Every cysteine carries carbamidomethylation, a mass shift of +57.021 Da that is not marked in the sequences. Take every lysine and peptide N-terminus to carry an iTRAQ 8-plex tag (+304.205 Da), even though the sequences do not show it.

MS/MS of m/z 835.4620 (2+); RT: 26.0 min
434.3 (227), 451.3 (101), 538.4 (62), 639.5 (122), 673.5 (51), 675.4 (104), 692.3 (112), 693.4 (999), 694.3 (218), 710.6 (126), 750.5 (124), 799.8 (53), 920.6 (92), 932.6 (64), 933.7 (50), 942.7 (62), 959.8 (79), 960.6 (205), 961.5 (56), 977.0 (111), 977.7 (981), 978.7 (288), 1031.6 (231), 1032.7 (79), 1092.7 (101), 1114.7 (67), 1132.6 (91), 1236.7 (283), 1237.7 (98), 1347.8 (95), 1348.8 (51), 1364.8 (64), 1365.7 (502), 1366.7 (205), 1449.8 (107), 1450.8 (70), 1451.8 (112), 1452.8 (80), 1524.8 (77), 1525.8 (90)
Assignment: EGSDGPLATSK
ID confidence: 99%
Elemental formula: C57[13C]14H120N18[15N]2O25
Monoisotopic mass: 1668.9144 Da
Precursor error: -3.0 ppm
Explained intensity: 72%
Cleavages seen: 8 of 10
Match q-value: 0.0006
From protein: Signal recognition particle receptor subunit alpha (Srpra, Q3KRC3)
Residues whose order the peaks leave open: G2-S3, P6-L7
Peak assignments:
  434.3 b1
  451.3 y1
  538.4 y2
  639.5 y3
  675.4 b4-H2O
  693.4 b4
  694.3 b4 iso1
  710.6 y4
  750.5 b5
  920.6 y6
  932.6 a7
  942.7 b7-H2O
  959.8 y7-H2O
  960.6 b7 or y7-NH3
  977.7 y7
  978.7 y7 iso1
  1031.6 b8
  1032.7 b8 iso1
  1092.7 y8
  1114.7 b9-H2O
  1132.6 b9
  1236.7 y10
  1237.7 y10 iso1

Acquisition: Source organism: Rattus rattus. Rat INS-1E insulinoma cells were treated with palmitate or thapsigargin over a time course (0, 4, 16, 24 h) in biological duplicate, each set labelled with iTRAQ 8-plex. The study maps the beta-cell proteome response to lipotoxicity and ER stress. Sample details: material: INS-1E insulinoma cells; strain: INS-1E. The peptides result from digestion with trypsin. Fragmentation: CID; instrument: LTQ Orbitrap Velos. Fragment m/z values are accurate only to about 0.5.